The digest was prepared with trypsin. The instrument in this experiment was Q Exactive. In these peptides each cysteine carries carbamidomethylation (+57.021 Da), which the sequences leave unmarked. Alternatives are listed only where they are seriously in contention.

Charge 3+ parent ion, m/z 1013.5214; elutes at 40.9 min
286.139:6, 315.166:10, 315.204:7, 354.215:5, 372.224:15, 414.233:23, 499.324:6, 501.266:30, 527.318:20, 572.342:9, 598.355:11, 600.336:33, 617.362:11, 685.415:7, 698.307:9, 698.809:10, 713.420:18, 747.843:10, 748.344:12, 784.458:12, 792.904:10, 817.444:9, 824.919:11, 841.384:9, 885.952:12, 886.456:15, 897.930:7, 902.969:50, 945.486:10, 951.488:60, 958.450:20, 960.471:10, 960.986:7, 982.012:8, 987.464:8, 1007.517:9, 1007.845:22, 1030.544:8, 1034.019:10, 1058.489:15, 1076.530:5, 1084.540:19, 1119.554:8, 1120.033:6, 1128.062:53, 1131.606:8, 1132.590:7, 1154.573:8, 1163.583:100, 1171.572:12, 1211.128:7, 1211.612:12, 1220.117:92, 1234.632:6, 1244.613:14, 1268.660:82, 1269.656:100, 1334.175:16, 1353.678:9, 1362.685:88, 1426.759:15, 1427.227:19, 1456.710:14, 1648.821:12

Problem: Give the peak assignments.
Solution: y5 617.362; y7 +AE 817.444; y9 +NV 1030.544; y10 +T 1131.606; y11 +H 1268.660; y15 1648.821; y15 2+ 824.919; y16 2+ +R 902.969; y18 2+ +FD 1034.019; y19 2+ +T 1084.540; y20 2+ +S 1128.062; y21 2+ +A 1163.583; y22 2+ +I 1220.117; y23 2+ +V 1269.656; y24 2+ +E 1334.175; y25 2+ +G 1362.685; b3 +SVK 315.204; b4 +G 372.224; b5 +E 501.266; b6 +V 600.336; b7 +I 713.420; b8 +A 784.458; b12 1234.632; b17 2+ 885.952; b23 2+ 1211.612; y17-H2O 2+ 951.488; y20-NH3 2+ 1119.554; y21-H2O 2+ 1154.573; y25-H2O 2+ 1353.678; b4-H2O 354.215; b18-H2O 2+ 945.486; a6 572.342; prec-H2O 3+ 1007.517; prec-NH3 3+ 1007.845; internal-GEV 286.139; internal-KGE 315.166; internal-VKGE 414.233; b17 2+ M+1 886.456

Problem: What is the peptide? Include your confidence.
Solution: SVKGEVIASTFDRPPADHTNVAELSIER
How sure: 0.99

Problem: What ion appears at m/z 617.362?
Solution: Peak at m/z 617.362, assigned y5: the last 5 residues (LSIER), charge 1+.